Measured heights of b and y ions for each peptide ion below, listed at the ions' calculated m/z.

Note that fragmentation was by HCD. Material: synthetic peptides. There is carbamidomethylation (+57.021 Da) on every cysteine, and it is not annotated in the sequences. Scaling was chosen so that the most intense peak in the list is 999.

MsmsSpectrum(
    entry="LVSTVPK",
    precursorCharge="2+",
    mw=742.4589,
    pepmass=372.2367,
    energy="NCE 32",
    peak_list=[(147.113, 80, "y1"), (213.160, 80, "b2"), (244.166, 999, "y2"), (343.234, 60, "y3"), (444.282, 10, "y4"), (531.314, 230, "y5"), (630.382, 60, "y6")]
)

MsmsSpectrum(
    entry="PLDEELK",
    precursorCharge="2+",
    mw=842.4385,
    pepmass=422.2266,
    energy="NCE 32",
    peak_list=[(147.113, 470, "y1"), (211.144, 190, "b2"), (260.197, 539, "y2"), (326.171, 270, "b3"), (389.239, 140, "y3"), (455.214, 190, "b4"), (518.282, 260, "y4"), (584.256, 200, "b5"), (633.309, 799, "y5"), (746.393, 999, "y6")]
)

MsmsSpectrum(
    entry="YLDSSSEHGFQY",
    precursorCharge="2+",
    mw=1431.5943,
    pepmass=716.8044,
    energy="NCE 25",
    peak_list=[(182.081, 100, "y1"), (277.155, 400, "b2"), (310.140, 80, "y2"), (392.182, 170, "b3"), (479.214, 40, "b4"), (562.238, 30, "b10++"), (566.246, 10, "b5"), (626.267, 190, "b11++"), (635.273, 30, "y11++"), (651.289, 60, "y5"), (780.331, 30, "y6"), (867.363, 110, "y7"), (919.379, 30, "b8"), (954.395, 140, "y8"), (976.401, 80, "b9"), (1041.427, 230, "y9"), (1123.469, 190, "b10"), (1156.454, 999, "y10"), (1251.528, 100, "b11"), (1269.538, 100, "y11")]
)

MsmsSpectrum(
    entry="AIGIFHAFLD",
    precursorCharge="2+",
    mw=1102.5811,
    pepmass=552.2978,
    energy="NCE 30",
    peak_list=[(134.045, 200, "y1"), (185.128, 509, "b2"), (242.150, 240, "b3"), (247.129, 240, "y2"), (355.234, 20, "b4"), (355.703, 10, "b7++"), (429.237, 10, "b8++"), (465.234, 20, "y4"), (502.302, 20, "b5"), (516.779, 20, "y9++"), (602.293, 180, "y5"), (639.361, 70, "b6"), (710.398, 130, "b7"), (749.362, 210, "y6"), (857.467, 380, "b8"), (862.446, 40, "y7"), (919.467, 999, "y8"), (970.551, 60, "b9"), (1032.551, 30, "y9")]
)

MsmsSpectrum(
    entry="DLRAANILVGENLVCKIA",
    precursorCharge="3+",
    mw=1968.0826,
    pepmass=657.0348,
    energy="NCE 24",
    peak_list=[(203.139, 170, "y2"), (229.118, 40, "b2"), (321.172, 30, "b6++"), (331.234, 160, "y3"), (377.714, 519, "b7++"), (385.219, 20, "b3"), (409.234, 10, "y7++"), (434.256, 999, "b8++"), (456.257, 10, "b4"), (473.755, 10, "y8++"), (483.790, 779, "b9++"), (491.265, 240, "y4"), (502.266, 50, "y9++"), (512.301, 230, "b10++"), (527.294, 40, "b5"), (551.800, 70, "y10++"), (576.822, 100, "b11++"), (590.333, 330, "y5"), (608.342, 10, "y11++"), (633.844, 250, "b12++"), (641.337, 190, "b6"), (690.386, 869, "b13++"), (703.417, 70, "y6"), (739.920, 440, "b14++"), (754.421, 819, "b7"), (817.460, 90, "y7"), (819.935, 519, "b15++"), (867.505, 709, "b8"), (883.983, 649, "b16++"), (940.525, 170, "b17++"), (946.503, 40, "y8"), (966.573, 380, "b9"), (1003.524, 240, "y9"), (1023.595, 60, "b10"), (1102.593, 150, "y10"), (1152.637, 50, "b11"), (1266.680, 30, "b12"), (1379.764, 30, "b13"), (1478.833, 30, "b14")]
)

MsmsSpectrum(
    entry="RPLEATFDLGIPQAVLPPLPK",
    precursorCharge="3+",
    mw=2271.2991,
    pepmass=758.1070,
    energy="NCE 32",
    peak_list=[(147.113, 40, "y1"), (244.166, 400, "y2"), (254.161, 20, "b2"), (357.250, 20, "y3"), (454.302, 60, "y4"), (465.738, 120, "b8++"), (481.805, 30, "y9++"), (496.288, 50, "b4"), (530.332, 679, "y10++"), (550.790, 110, "b10++"), (551.355, 999, "y5"), (567.325, 20, "b5"), (664.439, 240, "y6"), (668.373, 40, "b6"), (755.407, 20, "b14++"), (763.508, 190, "y7"), (815.441, 40, "b7"), (834.545, 440, "y8"), (930.468, 460, "b8"), (962.603, 90, "y9"), (1043.552, 70, "b9"), (1059.656, 589, "y10"), (1100.573, 909, "b10"), (1213.658, 819, "b11"), (1721.958, 30, "b16")]
)